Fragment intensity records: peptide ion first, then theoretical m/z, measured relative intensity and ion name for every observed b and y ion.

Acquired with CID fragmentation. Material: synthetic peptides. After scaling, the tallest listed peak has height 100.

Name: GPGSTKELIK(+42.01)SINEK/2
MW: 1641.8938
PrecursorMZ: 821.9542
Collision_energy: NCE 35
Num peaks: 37
276.155 5 y2
299.135 2 b4
385.706 1 b8 2+
390.198 32 y3
400.183 5 b5
442.248 1 b9 2+
493.798 2 y8 2+
503.282 16 y4
527.301 3 b10 2+
528.278 15 b6
558.319 3 y9 2+
570.817 3 b11 2+
590.314 92 y5
622.366 6 y10 2+
627.359 2 b12 2+
657.320 19 b7
672.890 10 y11 2+
684.380 5 b13 2+
716.406 27 y12 2+
744.917 23 y13 2+
748.901 24 b14 2+
760.420 100 y6
770.404 35 b8
793.443 14 y14 2+
873.504 62 y7
883.488 77 b9
986.588 60 y8
1053.594 92 b10
1115.631 85 y9
1140.626 21 b11
1243.726 29 y10
1253.710 46 b12
1344.773 18 y11
1367.753 16 b13
1431.805 4 y12
1488.827 6 y13
1496.796 12 b14

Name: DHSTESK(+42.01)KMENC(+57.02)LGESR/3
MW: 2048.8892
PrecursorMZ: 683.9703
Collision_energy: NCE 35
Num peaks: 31
253.093 23 b2
262.151 15 y2
340.125 4 b3
391.194 3 y3
418.190 1 y7 2+
441.173 1 b4
448.215 11 y4
543.748 3 b9 2+
548.232 4 y9 2+
561.299 11 y5
570.215 7 b5
608.269 7 b10 2+
612.279 8 y10 2+
657.247 7 b6
665.291 10 b11 2+
697.332 1 y11 2+
721.330 9 y6
740.848 17 y12 2+
745.306 3 b12 2+
801.848 5 b13 2+
805.369 6 y13 2+
827.353 7 b7
835.373 14 y7
855.893 49 y14 2+
894.880 14 b15 2+
899.409 100 y15 2+
938.396 2 b16 2+
955.448 2 b8
964.415 8 y8
1095.456 9 y9
1223.551 1 y10

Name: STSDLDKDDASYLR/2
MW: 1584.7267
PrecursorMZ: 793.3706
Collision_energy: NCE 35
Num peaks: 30
288.203 5 y2
374.180 1 b7 2+
391.146 11 b4
431.693 1 b8 2+
451.266 11 y3
484.246 9 y8 2+
504.230 6 b5
538.298 20 y4
541.759 9 y9 2+
598.301 34 y10 2+
609.336 100 y5
619.257 18 b6
655.815 29 y11 2+
699.331 85 y12 2+
706.315 3 b13 2+
724.362 60 y6
747.352 6 b7
749.855 11 y13 2+
839.389 85 y7
862.379 26 b8
967.484 97 y8
977.406 57 b9
1048.443 7 b10
1082.511 90 y9
1135.475 4 b11
1195.595 24 y10
1298.538 6 b12
1310.622 8 y11
1397.654 9 y12
1411.622 7 b13